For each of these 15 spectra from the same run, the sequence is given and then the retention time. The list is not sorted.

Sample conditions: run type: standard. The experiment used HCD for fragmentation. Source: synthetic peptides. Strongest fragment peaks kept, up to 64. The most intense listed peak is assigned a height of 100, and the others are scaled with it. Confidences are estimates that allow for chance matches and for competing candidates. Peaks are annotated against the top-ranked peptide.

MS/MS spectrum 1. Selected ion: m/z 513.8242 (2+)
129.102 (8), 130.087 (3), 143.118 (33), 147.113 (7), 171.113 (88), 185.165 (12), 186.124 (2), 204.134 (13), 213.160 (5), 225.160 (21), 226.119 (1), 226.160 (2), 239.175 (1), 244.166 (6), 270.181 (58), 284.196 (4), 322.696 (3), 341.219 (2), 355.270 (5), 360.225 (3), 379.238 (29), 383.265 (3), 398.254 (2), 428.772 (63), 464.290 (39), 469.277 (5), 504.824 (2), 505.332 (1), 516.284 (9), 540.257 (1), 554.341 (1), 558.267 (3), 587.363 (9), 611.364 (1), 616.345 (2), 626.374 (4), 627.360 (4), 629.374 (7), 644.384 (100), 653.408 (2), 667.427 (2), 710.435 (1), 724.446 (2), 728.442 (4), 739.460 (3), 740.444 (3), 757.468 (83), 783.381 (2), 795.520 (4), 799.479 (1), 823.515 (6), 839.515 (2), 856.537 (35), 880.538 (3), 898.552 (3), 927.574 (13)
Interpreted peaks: 129.102 [y1-H2O], 130.087 [y1-NH3], 143.118 [a2], 147.113 [y1], 171.113 [b2], 185.165 [internal VL-CO], 186.124 [y2-H2O], 204.134 [y2], 213.160 [internal VL], 270.181 [b3], 284.196 [internal AVL], 322.696 [y7²⁺], 341.219 [internal AVLG], 355.270 [a4], 360.225 [y4], 379.238 [y8²⁺], 383.265 [b4], 398.254 [internal LGAR], 428.772 [y9²⁺], 464.290 [y10²⁺], 504.824 [p-H2O²⁺], 587.363 [y6], 627.360 [y7-NH3], 644.384 [y7], 667.427 [b7], 724.446 [b8], 740.444 [y8-NH3], 757.468 [y8], 795.520 [a9], 823.515 [b9], 839.515 [y9-NH3], 856.537 [y9], 880.538 [b10], 927.574 [y10]
Sequence: VAVLGARGVGK (99%)
Elution time: 22.8 minutes

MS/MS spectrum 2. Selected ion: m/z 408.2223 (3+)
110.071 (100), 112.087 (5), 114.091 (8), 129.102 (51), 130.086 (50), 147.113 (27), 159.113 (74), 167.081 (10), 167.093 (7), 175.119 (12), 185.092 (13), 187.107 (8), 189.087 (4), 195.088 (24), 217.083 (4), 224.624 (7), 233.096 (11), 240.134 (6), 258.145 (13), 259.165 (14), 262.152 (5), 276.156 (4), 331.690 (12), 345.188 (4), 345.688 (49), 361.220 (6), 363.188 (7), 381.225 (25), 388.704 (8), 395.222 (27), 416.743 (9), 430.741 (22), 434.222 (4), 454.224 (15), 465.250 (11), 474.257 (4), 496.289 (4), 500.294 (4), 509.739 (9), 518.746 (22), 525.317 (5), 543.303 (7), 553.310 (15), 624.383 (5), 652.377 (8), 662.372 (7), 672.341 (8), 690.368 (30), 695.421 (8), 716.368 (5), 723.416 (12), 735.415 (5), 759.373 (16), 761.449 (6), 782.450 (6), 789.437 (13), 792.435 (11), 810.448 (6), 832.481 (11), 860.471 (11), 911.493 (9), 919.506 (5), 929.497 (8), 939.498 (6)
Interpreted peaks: 110.071 [imm(H)], 112.087 [imm(R-NH3)], 129.102 [y1-H2O], 130.086 [y1-NH3], 147.113 [y1], 167.093 [a2], 189.087 [internal SE-CO], 195.088 [b2], 217.083 [internal SE], 224.624 [b4²⁺], 258.145 [y2-H2O], 276.156 [y2], 345.688 [b6²⁺], 363.188 [y3], 395.222 [b7²⁺], 430.741 [b8²⁺], 434.222 [y4], 465.250 [b9-H2O²⁺], 474.257 [b9²⁺], 496.289 [internal PRLE], 543.303 [y10²⁺], 662.372 [a6], 690.368 [b6], 789.437 [b7], 832.481 [a8], 860.471 [b8], 929.497 [b9-H2O]
Sequence: HGPRLEVASEK (99%)
Elution time: 16.4 minutes

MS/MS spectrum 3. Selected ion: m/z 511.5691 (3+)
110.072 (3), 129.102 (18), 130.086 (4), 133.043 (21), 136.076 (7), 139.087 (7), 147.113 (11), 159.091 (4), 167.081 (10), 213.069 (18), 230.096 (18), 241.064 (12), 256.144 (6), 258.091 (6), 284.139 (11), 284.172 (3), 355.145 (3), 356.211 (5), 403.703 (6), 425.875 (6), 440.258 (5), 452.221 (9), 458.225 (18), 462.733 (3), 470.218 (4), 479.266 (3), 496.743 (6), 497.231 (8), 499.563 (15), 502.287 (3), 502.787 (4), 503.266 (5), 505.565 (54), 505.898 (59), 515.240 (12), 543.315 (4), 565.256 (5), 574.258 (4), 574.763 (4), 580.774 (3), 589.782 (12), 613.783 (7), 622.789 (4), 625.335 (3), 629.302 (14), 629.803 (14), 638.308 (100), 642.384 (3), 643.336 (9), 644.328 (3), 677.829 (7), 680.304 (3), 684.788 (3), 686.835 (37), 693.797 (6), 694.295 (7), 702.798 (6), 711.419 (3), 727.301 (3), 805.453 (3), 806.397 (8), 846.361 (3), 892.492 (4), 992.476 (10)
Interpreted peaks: 110.072 [imm(H)], 129.102 [y1-H2O], 130.086 [y1-NH3], 133.043 [a1], 136.076 [imm(Y)], 147.113 [y1], 159.091 [imm(W)], 230.096 [a2], 256.144 [internal PW-CO], 258.091 [b2], 284.139 [internal PW], 284.172 [y2], 355.145 [b3], 403.703 [y6²⁺], 425.875 [y9³⁺], 458.225 [y10³⁺], 470.218 [internal PWW], 496.743 [y7²⁺], 497.231 [y4-H2O], 505.565 [p-H2O³⁺], 505.898 [p-NH3³⁺], 515.240 [y4], 589.782 [y8²⁺], 638.308 [y9²⁺], 643.336 [y5], 684.788 [b10-H2O²⁺], 686.835 [y10²⁺], 693.797 [b10²⁺], 694.295 [b10²⁺ 13C], 727.301 [b5], 806.397 [y6], 992.476 [y7]
Sequence: C[Carbamidomethyl]PPWWYKC[Carbamidomethyl]AHK (99%)
Elution time: 26.9 minutes

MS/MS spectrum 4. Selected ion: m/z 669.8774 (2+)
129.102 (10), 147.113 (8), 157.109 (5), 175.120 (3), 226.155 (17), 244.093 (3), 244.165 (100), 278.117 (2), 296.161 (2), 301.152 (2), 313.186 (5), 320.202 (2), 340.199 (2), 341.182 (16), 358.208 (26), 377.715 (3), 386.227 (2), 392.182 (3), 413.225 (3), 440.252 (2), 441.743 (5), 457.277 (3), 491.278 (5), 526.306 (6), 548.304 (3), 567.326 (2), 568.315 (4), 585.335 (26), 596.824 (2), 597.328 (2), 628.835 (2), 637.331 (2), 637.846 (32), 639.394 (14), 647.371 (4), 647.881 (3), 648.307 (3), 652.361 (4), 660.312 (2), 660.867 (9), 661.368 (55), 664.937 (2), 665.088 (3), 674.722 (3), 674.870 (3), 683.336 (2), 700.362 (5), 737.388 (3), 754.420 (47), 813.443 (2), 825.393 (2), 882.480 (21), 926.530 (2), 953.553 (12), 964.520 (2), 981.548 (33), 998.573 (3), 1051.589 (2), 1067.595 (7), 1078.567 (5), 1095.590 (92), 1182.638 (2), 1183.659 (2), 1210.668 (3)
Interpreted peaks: 129.102 [y1-H2O], 147.113 [y1], 226.155 [y2-H2O], 244.093 [internal DQ], 244.165 [y2], 320.202 [b5²⁺], 340.199 [y3-H2O], 341.182 [y3-NH3], 358.208 [y3], 377.715 [b6²⁺], 413.225 [b3], 440.252 [y4-NH3], 441.743 [b7²⁺], 457.277 [y4], 491.278 [b8²⁺], 526.306 [b4], 548.304 [b9²⁺], 585.335 [y5], 596.824 [b10²⁺], 597.328 [b10²⁺ 13C], 639.394 [b5], 660.867 [p-H2O²⁺], 661.368 [p-NH3²⁺], 683.336 [y6-NH3], 700.362 [y6], 737.388 [b6-NH3], 754.420 [b6], 813.443 [y7], 882.480 [b7], 926.530 [y8], 953.553 [a8], 964.520 [b8-NH3], 981.548 [b8], 1067.595 [a9], 1078.567 [b9-NH3], 1095.590 [b9], 1182.638 [y10]
Sequence: RQQLLDQVNPK (99%)
Elution time: 24.4 minutes

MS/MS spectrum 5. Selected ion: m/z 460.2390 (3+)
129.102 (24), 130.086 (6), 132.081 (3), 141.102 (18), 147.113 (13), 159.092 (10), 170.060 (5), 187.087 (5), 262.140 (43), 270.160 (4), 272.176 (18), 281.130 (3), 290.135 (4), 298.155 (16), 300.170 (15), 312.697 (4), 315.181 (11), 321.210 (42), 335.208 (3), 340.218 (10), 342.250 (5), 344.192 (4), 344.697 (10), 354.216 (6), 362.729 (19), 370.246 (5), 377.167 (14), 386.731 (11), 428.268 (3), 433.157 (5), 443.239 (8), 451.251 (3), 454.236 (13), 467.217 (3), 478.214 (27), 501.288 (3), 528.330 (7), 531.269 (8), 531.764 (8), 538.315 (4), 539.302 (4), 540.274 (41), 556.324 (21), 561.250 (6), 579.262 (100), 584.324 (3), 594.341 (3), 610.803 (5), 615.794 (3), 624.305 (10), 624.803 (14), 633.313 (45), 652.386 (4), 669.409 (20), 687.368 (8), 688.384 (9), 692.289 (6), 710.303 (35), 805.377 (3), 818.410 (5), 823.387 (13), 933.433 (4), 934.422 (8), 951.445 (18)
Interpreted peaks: 129.102 [y1-H2O], 130.086 [y1-NH3], 147.113 [y1], 159.092 [imm(W)], 262.140 [y2], 272.176 [a2], 281.130 [y5-H2O²⁺], 290.135 [y5²⁺], 300.170 [b2], 315.181 [internal WK], 335.208 [b5²⁺], 370.246 [internal KQI], 377.167 [y3], 428.268 [b3], 433.157 [internal TTDD], 443.239 [internal WKQ], 451.251 [b7²⁺], 454.236 [p-H2O³⁺], 467.217 [y8-H2O²⁺], 478.214 [y4], 501.288 [internal KQIM], 528.330 [a4], 531.269 [y9-H2O²⁺], 531.764 [y9-NH3²⁺], 538.315 [b4-H2O], 539.302 [b4-NH3], 540.274 [y9²⁺], 556.324 [b4], 561.250 [y5-H2O], 579.262 [y5], 624.305 [y10-H2O²⁺], 624.803 [y10-NH3²⁺], 633.313 [y10²⁺], 652.386 [b5-NH3], 669.409 [b5], 692.289 [y6-H2O], 710.303 [y6], 805.377 [y7-H2O], 823.387 [y7], 933.433 [y8-H2O], 934.422 [y8-NH3], 951.445 [y8]
Sequence: LWKQIMTTDDK (99%)
Elution time: 30.1 minutes

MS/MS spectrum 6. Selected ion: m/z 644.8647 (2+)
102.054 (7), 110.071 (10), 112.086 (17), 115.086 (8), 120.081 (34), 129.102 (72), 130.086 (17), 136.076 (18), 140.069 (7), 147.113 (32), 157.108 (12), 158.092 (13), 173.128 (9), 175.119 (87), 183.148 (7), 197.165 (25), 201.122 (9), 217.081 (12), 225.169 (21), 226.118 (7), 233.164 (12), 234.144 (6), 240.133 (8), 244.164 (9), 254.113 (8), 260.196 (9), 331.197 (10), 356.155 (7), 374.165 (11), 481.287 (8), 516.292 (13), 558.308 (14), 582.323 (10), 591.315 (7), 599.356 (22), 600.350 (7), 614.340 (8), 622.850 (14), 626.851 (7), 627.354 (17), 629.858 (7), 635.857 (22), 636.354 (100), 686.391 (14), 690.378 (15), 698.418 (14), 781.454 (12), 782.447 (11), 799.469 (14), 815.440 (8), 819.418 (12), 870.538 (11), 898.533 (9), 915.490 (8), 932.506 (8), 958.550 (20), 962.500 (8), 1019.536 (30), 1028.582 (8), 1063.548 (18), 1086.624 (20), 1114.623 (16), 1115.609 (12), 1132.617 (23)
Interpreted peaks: 102.054 [imm(E)], 112.086 [imm(R-NH3)], 157.108 [y1-H2O], 158.092 [y1-NH3], 173.128 [internal LS-CO], 175.119 [y1], 201.122 [internal LS], 217.081 [internal SE], 374.165 [y3-NH3], 558.308 [y10-NH3²⁺], 582.323 [b5-NH3], 591.315 [y5], 599.356 [b5], 635.857 [p-H2O²⁺], 636.354 [p-NH3²⁺], 690.378 [y6], 698.418 [b6], 781.454 [b7-H2O], 782.447 [b7-NH3], 799.469 [b7], 819.418 [y7], 870.538 [a8], 898.533 [b8], 915.490 [y8-NH3], 932.506 [y8], 1019.536 [y9], 1114.623 [b10], 1115.609 [y10-NH3], 1132.617 [y10]
Sequence: RLSIEVTVSER (99%)
Elution time: 31.6 minutes

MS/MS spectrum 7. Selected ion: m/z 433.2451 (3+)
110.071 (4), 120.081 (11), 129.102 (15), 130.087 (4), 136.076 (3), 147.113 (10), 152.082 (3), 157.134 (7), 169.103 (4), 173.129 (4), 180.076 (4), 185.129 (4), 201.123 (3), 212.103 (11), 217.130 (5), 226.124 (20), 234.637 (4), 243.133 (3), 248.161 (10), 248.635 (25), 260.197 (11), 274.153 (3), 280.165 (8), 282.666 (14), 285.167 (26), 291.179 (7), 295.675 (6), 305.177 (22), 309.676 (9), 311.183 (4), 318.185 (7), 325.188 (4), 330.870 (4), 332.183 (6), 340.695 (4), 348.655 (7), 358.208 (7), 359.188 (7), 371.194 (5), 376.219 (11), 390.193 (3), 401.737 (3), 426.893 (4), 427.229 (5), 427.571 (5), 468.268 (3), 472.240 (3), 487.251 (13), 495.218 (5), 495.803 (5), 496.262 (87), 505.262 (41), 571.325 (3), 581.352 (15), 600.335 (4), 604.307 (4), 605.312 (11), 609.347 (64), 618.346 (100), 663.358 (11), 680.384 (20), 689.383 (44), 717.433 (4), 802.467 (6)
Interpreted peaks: 129.102 [y1-H2O], 130.087 [y1-NH3], 147.113 [y1], 157.134 [internal LA-CO], 185.129 [internal LA], 212.103 [internal PN], 243.133 [internal LE], 248.161 [y2], 248.635 [b4²⁺], 285.167 [b2], 305.177 [b5²⁺], 309.676 [y5²⁺], 325.188 [internal PNL], 332.183 [b6-NH3²⁺], 340.695 [b6²⁺], 358.208 [y3-H2O], 359.188 [y3-NH3], 371.194 [internal LEQ], 376.219 [y3], 401.737 [y7²⁺], 427.571 [p-NH3³⁺], 468.268 [a4], 472.240 [internal LEQT], 487.251 [y4-H2O], 496.262 [b4], 505.262 [y4], 581.352 [a5], 600.335 [y5-H2O], 609.347 [b5], 618.346 [y5], 663.358 [b6-NH3], 680.384 [b6], 689.383 [y6], 802.467 [y7]
Sequence: RQPNLALEQTK (99%)
Elution time: 21.9 minutes

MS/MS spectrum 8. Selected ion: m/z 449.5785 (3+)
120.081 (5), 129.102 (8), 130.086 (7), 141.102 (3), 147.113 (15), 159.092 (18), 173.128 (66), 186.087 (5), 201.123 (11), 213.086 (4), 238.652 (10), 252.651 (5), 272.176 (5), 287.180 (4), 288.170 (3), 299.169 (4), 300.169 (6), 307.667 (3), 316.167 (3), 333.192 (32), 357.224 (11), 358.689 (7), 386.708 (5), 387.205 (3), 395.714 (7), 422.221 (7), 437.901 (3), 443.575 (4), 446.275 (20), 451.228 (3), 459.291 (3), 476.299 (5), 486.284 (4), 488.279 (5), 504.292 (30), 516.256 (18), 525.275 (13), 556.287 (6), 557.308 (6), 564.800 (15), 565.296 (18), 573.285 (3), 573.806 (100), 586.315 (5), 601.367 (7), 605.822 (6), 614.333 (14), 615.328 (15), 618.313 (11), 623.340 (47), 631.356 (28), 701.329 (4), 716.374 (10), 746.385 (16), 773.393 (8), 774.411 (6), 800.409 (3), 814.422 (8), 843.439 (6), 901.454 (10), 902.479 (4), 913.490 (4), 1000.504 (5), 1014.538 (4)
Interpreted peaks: 120.081 [imm(F)], 129.102 [y1-H2O], 130.086 [y1-NH3], 147.113 [y1], 159.092 [imm(W)], 173.128 [a2], 186.087 [internal GQ], 201.123 [b2], 213.086 [internal PD], 252.651 [b4²⁺], 272.176 [internal IW-CO], 299.169 [internal GQI], 300.169 [internal IW], 307.667 [y5-NH3²⁺], 316.167 [y2-NH3], 333.192 [y2], 357.224 [b3], 358.689 [b6²⁺], 387.205 [b7²⁺], 422.221 [y7²⁺], 443.575 [p-H2O³⁺], 446.275 [y3], 451.228 [b8²⁺], 476.299 [a4], 486.284 [b4-H2O], 504.292 [b4], 516.256 [internal RFPD], 557.308 [y4-NH3], 564.800 [y9-H2O²⁺], 565.296 [y9-NH3²⁺], 573.806 [y9²⁺], 614.333 [y5-NH3], 623.340 [y10²⁺], 631.356 [y5], 716.374 [b6], 746.385 [y6], 773.393 [b7], 843.439 [y7], 901.454 [b8], 1014.538 [b9]
Sequence: TVRFPDGQIWK (99%)
Elution time: 36.9 minutes

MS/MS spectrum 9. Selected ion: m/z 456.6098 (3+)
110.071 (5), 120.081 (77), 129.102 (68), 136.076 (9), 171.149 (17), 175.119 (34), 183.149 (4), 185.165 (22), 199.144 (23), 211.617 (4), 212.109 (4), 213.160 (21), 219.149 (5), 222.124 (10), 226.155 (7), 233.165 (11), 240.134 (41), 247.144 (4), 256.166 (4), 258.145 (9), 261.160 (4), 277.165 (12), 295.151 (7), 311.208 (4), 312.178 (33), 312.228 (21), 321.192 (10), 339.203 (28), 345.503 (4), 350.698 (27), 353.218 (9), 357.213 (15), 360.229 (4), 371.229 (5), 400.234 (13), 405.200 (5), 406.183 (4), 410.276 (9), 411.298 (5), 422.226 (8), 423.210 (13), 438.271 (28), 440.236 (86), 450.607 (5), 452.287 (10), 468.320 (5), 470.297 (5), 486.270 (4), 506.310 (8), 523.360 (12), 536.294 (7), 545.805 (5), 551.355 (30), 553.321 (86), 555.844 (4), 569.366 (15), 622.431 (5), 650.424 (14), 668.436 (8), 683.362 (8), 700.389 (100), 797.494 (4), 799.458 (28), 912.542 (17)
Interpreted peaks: 110.071 [imm(H)], 120.081 [imm(F)], 171.149 [internal VV-CO], 175.119 [y1], 185.165 [internal VL-CO], 199.144 [internal VV], 212.109 [y3-NH3²⁺], 213.160 [internal VL], 219.149 [internal VF-CO], 233.165 [internal FL-CO], 240.134 [b2-H2O], 247.144 [internal VF], 258.145 [b2], 261.160 [internal FL], 277.165 [y4²⁺], 295.151 [y2-NH3], 312.178 [y2], 312.228 [internal VVL], 339.203 [b3-H2O], 350.698 [y5²⁺], 357.213 [b3], 360.229 [internal LVF], 400.234 [y6²⁺], 411.298 [internal VVLV], 422.226 [y3-H2O], 423.210 [y3-NH3], 438.271 [b4-H2O], 440.236 [y3], 450.607 [p-H2O³⁺], 506.310 [y8²⁺], 536.294 [y4-NH3], 551.355 [b5-H2O], 553.321 [y4], 555.844 [y9²⁺], 569.366 [b5], 650.424 [b6-H2O], 668.436 [b6], 683.362 [y5-NH3], 700.389 [y5], 797.494 [b7-H2O], 799.458 [y6], 912.542 [y7]
Sequence: EKVVLVFLQHR (99%)
Elution time: 37.0 minutes

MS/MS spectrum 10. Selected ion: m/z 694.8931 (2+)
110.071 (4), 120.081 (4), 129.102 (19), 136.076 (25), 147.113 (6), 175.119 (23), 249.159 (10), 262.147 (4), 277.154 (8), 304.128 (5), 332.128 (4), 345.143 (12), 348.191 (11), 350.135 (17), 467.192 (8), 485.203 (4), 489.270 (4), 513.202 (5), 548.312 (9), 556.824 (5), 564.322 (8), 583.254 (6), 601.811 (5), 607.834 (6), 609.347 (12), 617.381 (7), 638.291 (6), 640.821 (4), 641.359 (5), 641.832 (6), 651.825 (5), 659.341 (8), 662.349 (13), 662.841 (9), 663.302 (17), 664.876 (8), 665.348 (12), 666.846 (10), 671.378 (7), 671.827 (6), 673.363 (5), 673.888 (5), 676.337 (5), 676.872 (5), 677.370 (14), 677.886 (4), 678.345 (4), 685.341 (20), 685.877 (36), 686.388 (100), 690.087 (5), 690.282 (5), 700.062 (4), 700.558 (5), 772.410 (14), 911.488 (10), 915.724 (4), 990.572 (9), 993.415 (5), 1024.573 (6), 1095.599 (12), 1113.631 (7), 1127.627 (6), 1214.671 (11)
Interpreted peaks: 110.071 [imm(H)], 136.076 [imm(Y)], 175.119 [y1], 249.159 [a2], 262.147 [y2], 277.154 [b2], 348.191 [b3], 548.312 [y9-NH3²⁺], 556.824 [y9²⁺], 564.322 [b9²⁺], 607.834 [b10²⁺], 609.347 [y5], 617.381 [b5], 685.877 [p-H2O²⁺], 686.388 [p-NH3²⁺], 772.410 [y6], 911.488 [y7-NH3], 990.572 [b8], 1024.573 [y8-NH3], 1095.599 [y9-NH3], 1127.627 [b9], 1214.671 [b10]
Sequence: YLAIRYPLHSR (99%)
Elution time: 30.1 minutes

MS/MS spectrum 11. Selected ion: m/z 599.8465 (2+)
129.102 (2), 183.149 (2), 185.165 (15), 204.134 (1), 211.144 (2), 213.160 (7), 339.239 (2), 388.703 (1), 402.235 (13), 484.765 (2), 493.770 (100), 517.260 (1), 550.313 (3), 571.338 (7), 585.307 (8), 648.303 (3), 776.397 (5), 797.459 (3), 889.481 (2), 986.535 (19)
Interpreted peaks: 129.102 [y1-H2O], 183.149 [internal IP-CO], 185.165 [a2], 204.134 [y2], 211.144 [internal IP], 213.160 [b2], 339.239 [internal PLK], 388.703 [y7²⁺], 402.235 [y4], 484.765 [y9-H2O²⁺], 493.770 [y9²⁺], 517.260 [y5], 550.313 [y10²⁺], 585.307 [internal PLKMD], 648.303 [y6], 776.397 [y7], 797.459 [b7], 889.481 [y8], 986.535 [y9]
Sequence: VIPLKMDPTGK (99%)
Elution time: 31.3 minutes

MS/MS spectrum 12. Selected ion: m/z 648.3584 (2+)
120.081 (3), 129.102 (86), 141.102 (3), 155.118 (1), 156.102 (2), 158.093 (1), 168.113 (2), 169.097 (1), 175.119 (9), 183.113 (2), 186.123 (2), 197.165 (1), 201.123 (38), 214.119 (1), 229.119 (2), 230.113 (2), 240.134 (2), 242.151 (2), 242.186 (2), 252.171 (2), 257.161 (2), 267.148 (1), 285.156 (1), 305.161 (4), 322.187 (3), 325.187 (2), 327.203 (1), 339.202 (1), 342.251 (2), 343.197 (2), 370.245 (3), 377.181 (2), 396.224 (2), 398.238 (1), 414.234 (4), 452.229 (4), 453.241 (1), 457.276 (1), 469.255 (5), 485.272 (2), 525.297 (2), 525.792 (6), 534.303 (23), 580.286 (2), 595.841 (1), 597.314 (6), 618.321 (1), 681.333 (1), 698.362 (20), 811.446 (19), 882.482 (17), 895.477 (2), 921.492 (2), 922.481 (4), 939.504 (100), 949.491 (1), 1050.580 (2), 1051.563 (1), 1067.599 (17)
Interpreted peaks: 120.081 [imm(F)], 158.093 [y1-NH3], 175.119 [y1], 186.123 [internal KG], 201.123 [a2], 229.119 [b2], 230.113 [internal TQ], 242.151 [internal GAL], 242.186 [internal IK], 257.161 [internal KGA], 305.161 [y2-NH3], 322.187 [y2], 325.187 [internal LTQ-H2O], 339.202 [b3-H2O], 343.197 [internal LTQ], 370.245 [internal IKGA], 377.181 [internal TQF], 396.224 [b4-H2O], 414.234 [b4], 452.229 [y3-NH3], 457.276 [a5], 469.255 [y3], 485.272 [b5], 525.297 [y9-H2O²⁺], 525.792 [y9-NH3²⁺], 534.303 [y9²⁺], 580.286 [y4-NH3], 597.314 [y4], 681.333 [y5-NH3], 698.362 [y5], 811.446 [y6], 882.482 [y7], 921.492 [y8-H2O], 922.481 [y8-NH3], 939.504 [y8], 1050.580 [y9-NH3], 1067.599 [y9]
Sequence: DIKGALTQFFR (99%)
Elution time: 50.5 minutes

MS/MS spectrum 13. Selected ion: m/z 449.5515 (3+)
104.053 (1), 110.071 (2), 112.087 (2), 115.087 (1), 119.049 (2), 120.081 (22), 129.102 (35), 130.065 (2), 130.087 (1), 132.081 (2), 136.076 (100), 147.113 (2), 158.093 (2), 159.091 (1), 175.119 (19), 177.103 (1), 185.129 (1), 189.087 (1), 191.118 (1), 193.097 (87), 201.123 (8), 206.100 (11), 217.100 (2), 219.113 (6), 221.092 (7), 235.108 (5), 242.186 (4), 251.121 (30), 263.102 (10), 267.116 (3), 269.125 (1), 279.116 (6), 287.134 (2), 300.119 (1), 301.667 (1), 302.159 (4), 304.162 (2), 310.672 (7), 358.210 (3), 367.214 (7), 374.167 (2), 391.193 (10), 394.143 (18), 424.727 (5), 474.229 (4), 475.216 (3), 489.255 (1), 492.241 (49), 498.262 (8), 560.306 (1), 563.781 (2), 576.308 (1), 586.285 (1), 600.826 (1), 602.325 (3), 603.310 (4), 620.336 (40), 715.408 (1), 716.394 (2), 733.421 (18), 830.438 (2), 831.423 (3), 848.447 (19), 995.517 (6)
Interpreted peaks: 104.053 [imm(M)], 112.087 [imm(R-NH3)], 120.081 [imm(F)], 136.076 [imm(Y)], 158.093 [y1-NH3], 175.119 [y1], 189.087 [internal TS], 193.097 [a2], 221.092 [b2], 235.108 [internal FD-CO], 242.186 [internal IK], 251.121 [internal MF-CO], 263.102 [internal FD], 279.116 [internal MF], 287.134 [y2-NH3], 301.667 [y5-H2O²⁺], 302.159 [y5-NH3²⁺], 304.162 [y2], 310.672 [y5²⁺], 358.210 [y6-H2O²⁺], 367.214 [y6²⁺], 374.167 [y3-NH3], 391.193 [y3], 394.143 [internal MFD], 424.727 [y7²⁺], 474.229 [y4-H2O], 475.216 [y4-NH3], 489.255 [y8-H2O²⁺], 492.241 [y4], 498.262 [y8²⁺], 563.781 [y9²⁺], 602.325 [y5-H2O], 603.310 [y5-NH3], 620.336 [y5], 715.408 [y6-H2O], 716.394 [y6-NH3], 733.421 [y6], 830.438 [y7-H2O], 831.423 [y7-NH3], 848.447 [y7], 995.517 [y8]
Sequence: GYMFDIKTSER (99%)
Elution time: 33.5 minutes

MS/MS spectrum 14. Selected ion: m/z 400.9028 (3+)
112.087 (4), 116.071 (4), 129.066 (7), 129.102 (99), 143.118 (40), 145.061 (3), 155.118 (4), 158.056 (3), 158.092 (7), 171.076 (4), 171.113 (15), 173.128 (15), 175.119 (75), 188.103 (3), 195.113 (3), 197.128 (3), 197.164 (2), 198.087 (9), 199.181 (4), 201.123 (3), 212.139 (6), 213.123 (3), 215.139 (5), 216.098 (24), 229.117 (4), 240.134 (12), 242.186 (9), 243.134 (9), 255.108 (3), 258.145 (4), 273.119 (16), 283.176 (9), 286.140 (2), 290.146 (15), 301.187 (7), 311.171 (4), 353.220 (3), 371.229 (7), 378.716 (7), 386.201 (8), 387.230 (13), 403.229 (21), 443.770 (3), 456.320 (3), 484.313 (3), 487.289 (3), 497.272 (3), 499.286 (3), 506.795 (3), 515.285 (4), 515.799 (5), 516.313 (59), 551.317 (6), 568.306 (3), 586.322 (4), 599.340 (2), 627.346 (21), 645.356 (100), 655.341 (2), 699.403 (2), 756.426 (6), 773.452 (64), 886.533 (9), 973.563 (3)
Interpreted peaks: 112.087 [imm(R-NH3)], 129.066 [internal AG], 143.118 [a2], 145.061 [internal GS], 158.092 [y1-NH3], 171.113 [b2], 173.128 [internal SL-CO], 175.119 [y1], 198.087 [internal AGS-H2O], 201.123 [internal SL], 215.139 [internal EL-CO], 216.098 [internal AGS], 229.117 [internal ID], 240.134 [internal KE-H2O], 242.186 [internal LK], 243.134 [internal EL], 258.145 [internal KE], 273.119 [y2-NH3], 290.146 [y2], 353.220 [internal LKE-H2O], 371.229 [internal LKE], 378.716 [y6-NH3²⁺], 386.201 [y3-NH3], 387.230 [y6²⁺], 403.229 [y3], 443.770 [y7²⁺], 484.313 [internal LKEL], 487.289 [y8²⁺], 499.286 [y4-NH3], 506.795 [y9-H2O²⁺], 515.799 [y9²⁺], 516.313 [y4], 551.317 [y10²⁺], 627.346 [y5-H2O], 645.356 [y5], 756.426 [y6-NH3], 773.452 [y6], 886.533 [y7], 973.563 [y8]
Sequence: VAGSLKELIDR (99%)
Elution time: 34.3 minutes

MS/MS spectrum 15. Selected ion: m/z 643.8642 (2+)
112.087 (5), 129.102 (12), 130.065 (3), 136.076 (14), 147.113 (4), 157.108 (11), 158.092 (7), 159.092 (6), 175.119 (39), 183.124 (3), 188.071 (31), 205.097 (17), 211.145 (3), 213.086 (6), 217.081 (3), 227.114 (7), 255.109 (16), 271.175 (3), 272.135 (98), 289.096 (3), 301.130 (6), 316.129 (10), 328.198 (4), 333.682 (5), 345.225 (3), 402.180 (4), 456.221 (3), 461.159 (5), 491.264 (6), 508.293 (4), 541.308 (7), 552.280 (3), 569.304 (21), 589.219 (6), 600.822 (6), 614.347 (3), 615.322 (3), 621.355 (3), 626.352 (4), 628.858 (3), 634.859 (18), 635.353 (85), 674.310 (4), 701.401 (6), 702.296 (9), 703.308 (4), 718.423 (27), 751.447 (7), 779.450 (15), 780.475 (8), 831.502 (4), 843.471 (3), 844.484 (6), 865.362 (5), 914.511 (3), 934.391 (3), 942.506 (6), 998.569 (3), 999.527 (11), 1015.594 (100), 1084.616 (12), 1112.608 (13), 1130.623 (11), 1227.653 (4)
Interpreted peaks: 112.087 [imm(R-NH3)], 136.076 [imm(Y)], 157.108 [y1-H2O], 158.092 [y1-NH3], 175.119 [y1], 211.145 [internal IP], 213.086 [internal DP], 255.109 [b2-NH3], 271.175 [y2-NH3], 272.135 [b2], 328.198 [y3-NH3], 333.682 [b6²⁺], 345.225 [y3], 456.221 [b4], 491.264 [y4-NH3], 508.293 [y4], 541.308 [a5], 552.280 [b5-NH3], 569.304 [b5], 634.859 [p-H2O²⁺], 635.353 [p-NH3²⁺], 701.401 [y6-NH3], 718.423 [y6], 751.447 [a7], 779.450 [b7], 831.502 [y7], 914.511 [a8], 942.506 [b8], 998.569 [y9-NH3], 999.527 [b9], 1015.594 [y9], 1084.616 [a10], 1112.608 [b10], 1130.623 [y10]
Sequence: RDPSIPIYGLR (99%)
Elution time: 37.0 minutes